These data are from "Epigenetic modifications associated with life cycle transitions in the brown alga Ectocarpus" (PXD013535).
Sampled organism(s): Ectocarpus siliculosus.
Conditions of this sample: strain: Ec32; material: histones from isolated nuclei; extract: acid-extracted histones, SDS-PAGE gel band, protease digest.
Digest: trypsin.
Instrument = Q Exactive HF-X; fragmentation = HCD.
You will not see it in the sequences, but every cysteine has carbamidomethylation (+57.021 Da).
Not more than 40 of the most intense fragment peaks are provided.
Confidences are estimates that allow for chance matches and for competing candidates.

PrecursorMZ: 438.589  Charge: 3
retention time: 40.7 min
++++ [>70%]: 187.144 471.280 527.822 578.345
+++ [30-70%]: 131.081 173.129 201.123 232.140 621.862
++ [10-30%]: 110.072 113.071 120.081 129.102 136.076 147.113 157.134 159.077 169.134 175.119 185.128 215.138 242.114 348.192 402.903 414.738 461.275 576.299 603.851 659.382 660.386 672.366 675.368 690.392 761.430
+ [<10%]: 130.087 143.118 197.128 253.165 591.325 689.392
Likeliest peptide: ASTLLRPTLEGR
P(correct): 99%
Other contenders: none found
Mods: none
Molecular formula: C56H100N18O18
Calculated monoisotopic mass: 1312.7463 Da
Intensity explained: 54%
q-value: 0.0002
Species: Ectocarpus siliculosus
Measured neutral mass: 1312.745 Da
Ion assignments: a2 = 131.081; b2 = 159.077; y1 = 175.119; TL-28 internal = 187.144; TL-18 internal = 197.128; TL internal = 215.138; y2 = 232.140; b3-18 = 242.114; y7^2 = 414.738; y8^2 = 471.280; y9^2 = 527.822; y10^2 = 578.345; y11^2 = 621.862; y6 = 672.366